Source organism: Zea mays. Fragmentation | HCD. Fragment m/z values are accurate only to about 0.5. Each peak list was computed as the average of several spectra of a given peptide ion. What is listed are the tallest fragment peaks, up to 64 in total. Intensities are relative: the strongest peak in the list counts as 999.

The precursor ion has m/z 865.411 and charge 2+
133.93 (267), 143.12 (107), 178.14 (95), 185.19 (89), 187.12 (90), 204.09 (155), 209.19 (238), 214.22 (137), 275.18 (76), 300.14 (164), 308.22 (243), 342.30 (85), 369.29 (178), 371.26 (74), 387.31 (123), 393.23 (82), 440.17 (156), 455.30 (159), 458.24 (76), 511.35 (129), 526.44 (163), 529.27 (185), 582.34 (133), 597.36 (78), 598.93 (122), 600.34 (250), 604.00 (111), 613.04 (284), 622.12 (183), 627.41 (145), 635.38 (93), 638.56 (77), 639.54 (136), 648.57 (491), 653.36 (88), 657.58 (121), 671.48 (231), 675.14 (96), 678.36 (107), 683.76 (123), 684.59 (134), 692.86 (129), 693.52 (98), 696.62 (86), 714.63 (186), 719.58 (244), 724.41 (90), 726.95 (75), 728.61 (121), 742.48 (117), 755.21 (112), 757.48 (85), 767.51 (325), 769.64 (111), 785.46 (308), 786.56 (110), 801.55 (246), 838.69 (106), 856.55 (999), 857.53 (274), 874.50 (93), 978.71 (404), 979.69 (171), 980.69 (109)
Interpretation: AHVFATSAAPSDSAAAAAN
Estimated confidence: 99%
Modifications: none | Explained intensity: 25% | Bond coverage: 9 of 18
Fragment ions:
648.57  b14-H2O(2+)
767.51  b8-H2O
785.46  b8
308.22  b3
209.19  b2
526.44  b5
455.30  b4
204.09  y2
627.41  b6
786.56  b8 isotope
874.50  y10
187.12  y2-NH3
757.48  a8
275.18  y3